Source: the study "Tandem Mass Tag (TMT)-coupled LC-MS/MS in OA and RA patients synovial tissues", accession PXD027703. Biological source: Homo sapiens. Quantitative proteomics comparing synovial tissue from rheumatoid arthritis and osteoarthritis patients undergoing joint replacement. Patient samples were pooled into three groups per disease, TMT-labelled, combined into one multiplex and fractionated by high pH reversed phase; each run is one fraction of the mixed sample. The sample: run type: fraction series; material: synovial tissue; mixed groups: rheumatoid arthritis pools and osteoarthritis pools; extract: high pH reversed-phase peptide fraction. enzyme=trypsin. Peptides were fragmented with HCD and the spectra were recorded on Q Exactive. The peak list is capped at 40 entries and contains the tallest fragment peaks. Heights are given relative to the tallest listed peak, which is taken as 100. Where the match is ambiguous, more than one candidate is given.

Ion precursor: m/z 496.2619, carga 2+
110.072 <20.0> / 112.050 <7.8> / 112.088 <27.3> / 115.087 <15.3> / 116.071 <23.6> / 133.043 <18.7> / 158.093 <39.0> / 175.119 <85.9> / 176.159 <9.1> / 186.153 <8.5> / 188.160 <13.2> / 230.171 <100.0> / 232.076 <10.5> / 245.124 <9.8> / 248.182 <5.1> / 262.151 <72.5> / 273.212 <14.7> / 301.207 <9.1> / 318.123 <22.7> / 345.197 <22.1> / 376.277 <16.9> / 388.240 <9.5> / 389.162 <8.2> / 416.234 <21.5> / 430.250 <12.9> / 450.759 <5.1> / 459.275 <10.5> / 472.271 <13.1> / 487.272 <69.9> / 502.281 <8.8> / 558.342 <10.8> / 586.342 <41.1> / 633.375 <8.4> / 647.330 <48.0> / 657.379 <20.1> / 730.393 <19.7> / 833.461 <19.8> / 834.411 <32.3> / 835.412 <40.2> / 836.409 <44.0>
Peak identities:
ion	m/z
y_1 +R	175.119
y_6	647.330
b_1 +(+229.16)-D	345.197
b_2 +A	416.234
b_3 +A	487.272
b_4 +V	586.342
b_5 +A	657.379
y_1-NH3	158.093
y_2-NH3	318.123
y_3-NH3	389.162
a_2	388.240
a_3	459.275
int AC(+57.02)	232.076
imm R-NH3	112.088
imm C(cam)	133.043
cleaved tag	230.171
Suggested sequence: (+229.16)-DAAVAC(+57.02)R 0.99
PTMs: a TMT 6/10/11-plex tag on the N-terminus and carbamidomethylation on C6 | Chemical formula: C37[13C]4H71N12[15N]O13S | Theoretical neutral mass: 990.5120 Da | Mass error: -2.7 ppm | Share of listed intensity explained: 56% | Bonds covered: 6 of 6 | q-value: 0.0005 | Organism: Homo sapiens | Observed mass: 990.509 Da | Order not fixed by the main ion series: none